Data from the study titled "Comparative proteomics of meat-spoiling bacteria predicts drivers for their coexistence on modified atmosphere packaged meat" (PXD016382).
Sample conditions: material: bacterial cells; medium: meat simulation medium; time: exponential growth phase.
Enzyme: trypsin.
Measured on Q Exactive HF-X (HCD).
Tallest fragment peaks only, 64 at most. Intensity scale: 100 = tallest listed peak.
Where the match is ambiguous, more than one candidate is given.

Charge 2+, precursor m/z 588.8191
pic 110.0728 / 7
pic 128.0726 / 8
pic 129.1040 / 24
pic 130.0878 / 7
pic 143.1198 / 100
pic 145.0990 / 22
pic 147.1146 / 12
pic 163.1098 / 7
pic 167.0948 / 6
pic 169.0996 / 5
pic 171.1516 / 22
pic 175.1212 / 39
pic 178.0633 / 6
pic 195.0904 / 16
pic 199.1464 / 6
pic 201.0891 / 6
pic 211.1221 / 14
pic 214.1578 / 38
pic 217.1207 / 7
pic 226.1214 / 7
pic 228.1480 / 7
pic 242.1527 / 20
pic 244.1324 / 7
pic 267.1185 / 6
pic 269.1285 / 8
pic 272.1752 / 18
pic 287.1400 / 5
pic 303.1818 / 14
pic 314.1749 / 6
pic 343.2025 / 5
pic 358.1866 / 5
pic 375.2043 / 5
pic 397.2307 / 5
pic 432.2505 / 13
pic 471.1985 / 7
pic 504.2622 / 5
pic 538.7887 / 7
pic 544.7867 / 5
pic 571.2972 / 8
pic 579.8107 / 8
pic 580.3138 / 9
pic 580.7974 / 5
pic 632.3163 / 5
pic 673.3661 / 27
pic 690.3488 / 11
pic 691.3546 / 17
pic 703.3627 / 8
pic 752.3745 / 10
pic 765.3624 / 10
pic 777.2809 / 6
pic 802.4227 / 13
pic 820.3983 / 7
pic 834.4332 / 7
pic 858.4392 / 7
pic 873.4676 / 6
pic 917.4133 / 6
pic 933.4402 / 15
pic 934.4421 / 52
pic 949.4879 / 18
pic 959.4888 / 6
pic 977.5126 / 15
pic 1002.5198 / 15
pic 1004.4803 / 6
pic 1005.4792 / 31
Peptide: ARFEAQVAER, probability 0.99
Chemical formula: C50H81N17O16; Calculated mass: 1175.6047 Da; Error: +16.1 ppm; Backbone bonds with an ion: 6 of 9; Observed mass: 1175.624 Da; Residues whose order the peaks leave open: A1-R2, F3-E4, A5-Q6
Assigned peaks:
175.1212 y1
673.3661 y6
949.4879 y8
1002.5198 b9
211.1221 b2-NH3
802.4227 b7
580.3138 precursor-NH3++
579.8107 precursor-H2O++
703.3627 b6
228.1480 b2
873.4676 b8
504.2622 b4
544.7867 y9-NH3++
287.1400 y2-NH3
375.2043 y3
358.1866 b3-NH3